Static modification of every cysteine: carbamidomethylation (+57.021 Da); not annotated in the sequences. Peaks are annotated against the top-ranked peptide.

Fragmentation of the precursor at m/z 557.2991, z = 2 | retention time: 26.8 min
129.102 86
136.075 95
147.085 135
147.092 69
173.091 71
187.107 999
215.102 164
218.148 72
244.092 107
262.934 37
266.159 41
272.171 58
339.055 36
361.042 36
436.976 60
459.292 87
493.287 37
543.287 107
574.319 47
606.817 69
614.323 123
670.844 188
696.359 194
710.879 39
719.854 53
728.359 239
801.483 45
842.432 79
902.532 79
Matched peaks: b2 at 173.091 | y2 at 272.171 | y5 at 543.287 | y6 at 614.323
Best match: TAVDIAAAEPR
Match probability: 90%
Error: +1.0 ppm; Intensity explained: 10%; Cleavages seen: 4 of 10; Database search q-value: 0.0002; Protein: SAM-dependent methyltransferase (MSMEI_5167, I7GDW4); Residues: 63-73; Taxon: Mycolicibacterium smegmatis; Order not fixed by the main ion series: T1-A2, V3-I5, A7-E9, P10-R11
Likely interfering peptide: DVDGAYM[Oxidation]TKVDLQAK/3 at m/z 557.28, with b2 at 215.102 | y2 at 218.148 | y4 at 459.292 | y5 at 574.319 | y7 at 801.483 | y8 at 902.532

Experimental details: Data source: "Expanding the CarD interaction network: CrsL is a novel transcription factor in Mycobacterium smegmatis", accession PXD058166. The origin of the sample is Mycolicibacterium smegmatis. Anti-FLAG M2 resin immunoprecipitation from lysates, elution with 3x FLAG peptide, tryptic digestion; nanoLC on Acclaim PepMap100 50 cm column coupled to Orbitrap Fusion Lumos, label-free. Sample details: material: cells; genotype: wild type (untagged); time: stationary phase (24 h); medium: Middlebrook 7H9 with 0.2% glycerol and 0.05% Tween 80; extract: anti-FLAG immunoprecipitation eluate. Proteolysis: trypsin. MS instrument: Orbitrap Fusion Lumos | fragmentation: HCD.